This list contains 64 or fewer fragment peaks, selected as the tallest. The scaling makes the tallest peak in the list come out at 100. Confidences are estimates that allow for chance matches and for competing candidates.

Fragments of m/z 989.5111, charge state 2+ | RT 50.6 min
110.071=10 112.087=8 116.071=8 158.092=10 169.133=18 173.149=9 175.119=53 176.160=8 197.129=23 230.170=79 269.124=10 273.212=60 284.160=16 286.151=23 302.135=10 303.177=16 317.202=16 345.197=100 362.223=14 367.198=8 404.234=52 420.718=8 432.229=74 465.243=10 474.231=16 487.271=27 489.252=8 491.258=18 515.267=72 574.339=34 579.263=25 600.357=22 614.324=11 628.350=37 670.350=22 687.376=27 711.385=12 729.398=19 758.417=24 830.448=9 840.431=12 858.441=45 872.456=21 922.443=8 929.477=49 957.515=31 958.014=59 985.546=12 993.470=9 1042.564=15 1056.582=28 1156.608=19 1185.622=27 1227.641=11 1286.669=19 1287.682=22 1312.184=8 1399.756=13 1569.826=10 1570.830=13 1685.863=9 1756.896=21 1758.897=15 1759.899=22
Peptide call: [+229.1629]-DSM[+15.9949]ITEALNAPVSTQR
P(correct): 0.99
Modified residues: a TMT 6/10/11-plex tag on the N-terminus and oxidation on M3
Formula: C79[13C]4H141N22[15N]O30S
Calculated monoisotopic mass: 1977.0040 Da
Mass error: +1.8 ppm
Taxon: Pisum sativum
Order not fixed by the main ion series: P11-V12, S13-T14
Fragment assignments: 345.197 -> b1, 230.170 -> whole tag, 432.229 -> b2, 515.267 -> b3-CH4SO, 958.014 -> p-CH4SO++ M+1, 175.119 -> y1, 404.234 -> a2, 929.477 -> b7-CH4SO, 858.441 -> b6-CH4SO, 628.350 -> b4-CH4SO, 957.515 -> p-CH4SO++, 1056.582 -> y10, 687.376 -> y6, 1185.622 -> y11, 579.263 -> b3, 758.417 -> y7, 197.129 -> int(PV), 286.151 -> y2-NH3, 1287.682 -> y12 M+1, 670.350 -> y6-NH3, 872.456 -> y8, 729.398 -> b5-CH4SO, 1156.608 -> b9-CH4SO, 1286.669 -> y12, 169.133 -> int(PV-CO), 491.258 -> y4, 474.231 -> y4-NH3, 284.160 -> int(PVS), 317.202 -> a1, 303.177 -> y2, 1042.564 -> b8-CH4SO, 1399.756 -> y13, 1570.830 -> y15-CH4SO M+1, 985.546 -> y9, 1227.641 -> b10-CH4SO, 1569.826 -> y15-CH4SO, 158.092 -> y1-NH3, 302.135 -> int(TEA), 993.470 -> b7, 112.087 -> Imm-R-NH3, 922.443 -> b6

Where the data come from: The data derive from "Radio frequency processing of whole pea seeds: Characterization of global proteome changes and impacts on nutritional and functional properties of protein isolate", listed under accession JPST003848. The sample under study is from Lathyrus oleraceus subsp. oleraceus. Experimental condition: material: seed protein isolate. Proteins were proteolysed with trypsin. The instrument was Q Exactive, and the fragmentation method was HCD.